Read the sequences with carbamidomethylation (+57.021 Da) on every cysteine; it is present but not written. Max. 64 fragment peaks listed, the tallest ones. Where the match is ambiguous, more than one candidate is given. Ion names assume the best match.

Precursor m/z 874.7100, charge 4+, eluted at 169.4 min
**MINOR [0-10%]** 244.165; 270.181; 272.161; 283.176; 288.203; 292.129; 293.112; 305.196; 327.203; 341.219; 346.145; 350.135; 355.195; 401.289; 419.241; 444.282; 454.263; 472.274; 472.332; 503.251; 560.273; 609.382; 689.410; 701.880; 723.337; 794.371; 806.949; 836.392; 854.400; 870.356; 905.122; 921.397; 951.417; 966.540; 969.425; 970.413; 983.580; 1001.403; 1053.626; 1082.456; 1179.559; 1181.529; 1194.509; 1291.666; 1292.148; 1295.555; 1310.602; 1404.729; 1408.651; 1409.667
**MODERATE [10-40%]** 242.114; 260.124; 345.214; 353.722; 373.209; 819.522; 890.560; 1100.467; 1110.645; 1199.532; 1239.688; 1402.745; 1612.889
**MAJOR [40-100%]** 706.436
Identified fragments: y2 +LR at 288.203; y3 +I at 401.289; y4 +A at 472.332; y5 +H at 609.382; y5++ at 305.196; y6 +P at 706.436; y6++ at 353.722; y7 +L at 819.522; y8 +A at 890.560; y9 +Y at 1053.626; y10 +G at 1110.645; y11 +E at 1239.688; y12 +Y at 1402.745; y12++ at 701.880; y14 +PI at 1612.889; y14++ at 806.949; b6 at 560.273; b17++ at 836.392; y6-NH3 at 689.410; y6-NH3++ at 345.214; int(TTG-H2O) at 242.114; int(TTG) at 260.124; int(GIV) at 270.181; int(TGI) at 272.161; int(GYA) at 292.129; int(YE) at 293.112; int(VMD) at 346.145; int(YEG) at 350.135; int(TTGI) at 373.209; int(ALPH) at 419.241; int(PIYE) at 503.251; int(PIYEGY) at 723.337
Proposed peptide: SGRTTGIVMDSGDGVTHIVPIYEGYALPHAILR
Assignment confidence: fairly confident, 90%
Calculated mass: 3494.7980 Da; Intensity explained: 74%; Backbone bonds with an ion: 14 of 32; Organism: Homo sapiens; Neutral mass: 3494.811 Da

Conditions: Sample source (organism): Homo sapiens. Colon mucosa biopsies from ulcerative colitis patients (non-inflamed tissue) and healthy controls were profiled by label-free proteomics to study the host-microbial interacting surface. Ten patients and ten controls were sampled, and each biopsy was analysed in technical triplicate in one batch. Sample details: material: colon mucosa biopsy (sigmoid); clinical group: ulcerative colitis (non-inflamed tissue); method: nanoLC C18, Q Exactive Plus, positive DDA, label-free. Tandem mass spectra were obtained by HCD.